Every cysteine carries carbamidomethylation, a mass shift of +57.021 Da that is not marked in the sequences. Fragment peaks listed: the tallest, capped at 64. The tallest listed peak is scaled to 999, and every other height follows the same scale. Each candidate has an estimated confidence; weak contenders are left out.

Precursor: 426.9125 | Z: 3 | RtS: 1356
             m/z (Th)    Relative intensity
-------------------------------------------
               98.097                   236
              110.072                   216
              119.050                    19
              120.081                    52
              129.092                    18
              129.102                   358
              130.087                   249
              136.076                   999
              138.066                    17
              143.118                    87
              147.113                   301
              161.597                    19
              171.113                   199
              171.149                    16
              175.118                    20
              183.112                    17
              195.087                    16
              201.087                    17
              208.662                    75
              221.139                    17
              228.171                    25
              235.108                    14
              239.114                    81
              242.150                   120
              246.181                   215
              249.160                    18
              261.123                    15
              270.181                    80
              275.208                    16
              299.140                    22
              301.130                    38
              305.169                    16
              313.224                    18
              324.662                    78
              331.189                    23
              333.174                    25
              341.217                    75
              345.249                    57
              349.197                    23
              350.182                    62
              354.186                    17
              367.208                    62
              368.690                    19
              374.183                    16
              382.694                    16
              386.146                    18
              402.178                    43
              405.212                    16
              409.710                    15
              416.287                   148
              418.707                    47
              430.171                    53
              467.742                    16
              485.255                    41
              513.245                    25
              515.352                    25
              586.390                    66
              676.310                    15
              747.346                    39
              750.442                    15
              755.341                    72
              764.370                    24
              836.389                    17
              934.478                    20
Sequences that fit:
1. KTHYYAVAVVK 99%
Chemical formula: C61H95N15O15 | Calculated monoisotopic mass: 1277.7132 Da | Matched intensity: 77% | Cleavages seen: 7 of 10 | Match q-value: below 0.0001 | Source protein: Serotransferrin (TF, A0ABI7XZV6) | Residues: 111-121 | Neutral mass: 1277.716 Da | Residues the ladder does not order: K1-H3
Assignments: 136.08 [immonium Y], 129.10 [y1-H2O], 147.11 [y1], 130.09 [y1-NH3], 110.07 [immonium H], 246.18 [y2], 171.11 [AV internal], 416.29 [y4], 242.15 [AVA internal], 143.12 [AV-CO internal], 239.11 [TH internal], 270.18 [VAV internal], 341.22 [AVAV internal], 586.39 [y6], 367.21 [b3], 350.18 [b3-NH3], 345.25 [y3], 402.18 [THY internal], 747.35 [b6-NH3], 301.13 [HY internal], 228.17 [y2-H2O], 515.35 [y5], 513.25 [b4-NH3], 764.37 [b6], 349.20 [b3-H2O], 934.48 [b8], 467.74 [b8++], 382.69 [b6++], 405.21 [YAVA internal], 676.31 [b5-NH3], 235.11 [YA internal]

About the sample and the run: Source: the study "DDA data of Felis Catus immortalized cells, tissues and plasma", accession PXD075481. The sample derives from Felis catus. Conditions of this sample: material: brain tissue; health: healthy. For digestion, trypsin was used. MS2 spectra: HCD, acquired on Q Exactive HF.